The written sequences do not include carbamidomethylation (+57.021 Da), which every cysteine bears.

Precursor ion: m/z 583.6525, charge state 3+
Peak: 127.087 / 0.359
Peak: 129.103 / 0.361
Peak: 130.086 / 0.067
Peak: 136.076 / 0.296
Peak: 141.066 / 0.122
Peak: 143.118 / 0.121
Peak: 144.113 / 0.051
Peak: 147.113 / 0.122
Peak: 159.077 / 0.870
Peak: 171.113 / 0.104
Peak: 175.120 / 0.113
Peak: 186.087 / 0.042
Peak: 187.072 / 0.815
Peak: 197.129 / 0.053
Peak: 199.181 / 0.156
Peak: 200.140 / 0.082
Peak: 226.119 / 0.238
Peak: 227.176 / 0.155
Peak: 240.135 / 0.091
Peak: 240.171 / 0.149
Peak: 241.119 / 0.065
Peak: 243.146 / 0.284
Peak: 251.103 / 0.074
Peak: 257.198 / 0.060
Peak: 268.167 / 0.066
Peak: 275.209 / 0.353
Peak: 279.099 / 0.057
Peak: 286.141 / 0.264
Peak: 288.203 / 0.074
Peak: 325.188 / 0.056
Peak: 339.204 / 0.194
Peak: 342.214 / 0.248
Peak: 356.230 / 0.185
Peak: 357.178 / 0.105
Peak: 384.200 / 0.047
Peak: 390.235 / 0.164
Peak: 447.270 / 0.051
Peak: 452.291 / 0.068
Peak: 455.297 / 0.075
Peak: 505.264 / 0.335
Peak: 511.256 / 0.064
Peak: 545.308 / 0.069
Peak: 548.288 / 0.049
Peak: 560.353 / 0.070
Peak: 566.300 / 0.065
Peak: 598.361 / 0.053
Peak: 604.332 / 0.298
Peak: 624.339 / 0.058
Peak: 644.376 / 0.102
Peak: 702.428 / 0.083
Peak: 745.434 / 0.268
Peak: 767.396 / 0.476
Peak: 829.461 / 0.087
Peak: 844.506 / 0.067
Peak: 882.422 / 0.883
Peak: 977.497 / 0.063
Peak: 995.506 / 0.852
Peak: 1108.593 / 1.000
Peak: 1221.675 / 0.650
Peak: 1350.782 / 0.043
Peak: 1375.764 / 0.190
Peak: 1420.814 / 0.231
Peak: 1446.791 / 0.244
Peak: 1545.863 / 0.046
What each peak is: 129.103 (y1-H2O), 130.086 (y1-NH3), 136.076 (imm(Y)), 143.118 (AV-CO internal), 147.113 (y1), 159.077 (a2), 171.113 (AV internal), 187.072 (b2), 199.181 (IL-CO internal), 227.176 (IL internal), 243.146 (AK[Carbamyl] internal), 251.103 (DY-CO internal), 257.198 (y2-H2O), 275.209 (y2), 279.099 (DY internal), 286.141 (b3), 342.214 (VAK[Carbamyl] internal), 356.230 (AK[Carbamyl]I internal), 357.178 (b4), 384.200 (y6(2+)), 390.235 (y3), 455.297 (VAK[Carbamyl]I internal), 505.264 (y4), 511.256 (b5-NH3), 545.308 (y14(3+)), 604.332 (y5), 624.339 (b6-NH3), 767.396 (y6), 882.422 (y7), 977.497 (y8-H2O), 995.506 (y8), 1108.593 (y9), 1221.675 (y10), 1446.791 (y12-NH3), 1545.863 (y13-NH3)
Call: DAVAK[Carbamyl]ILLDYVDDKK
P(correct): 0.90
Competing matches: -
PTMs: carbamylation on K5
Elemental formula: C78H129N19O26
Precursor error: +0.0 ppm
Intensity explained: 76%
Cleavages seen: 14 of 14
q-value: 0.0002
Protein match: DEAD/DEAH box helicase family protein (HWQ14_10605, A0A7H8UE78)
Organism: Enterobacter cloacae

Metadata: Sample source (organism): Enterobacter cloacae. The study tests whether the membrane-permeabilizing enhancer NV716 lets oxadiazolone (OX) and cyclipostin/cyclophostin (CyC) inhibitors act on Enterobacter cloacae. It identifies their protein targets by click-chemistry activity-based protein profiling. Cultures were treated with alkyne probes iBPyneOX or CyC32yne plus NV716, or DMSO plus NV716 as the control. Biotin-clicked proteins were enriched on streptavidin and compared by label-free quantification. Sample conditions: strain: ATCC 23355; material: cell lysate; extract: streptavidin enrichment of click-labelled proteins. Proteolytic enzyme: trypsin. The mass spectrometer was Q Exactive Plus. Peaks come from MaxQuant's processed lists, in which most multiply charged fragments are given as 1+.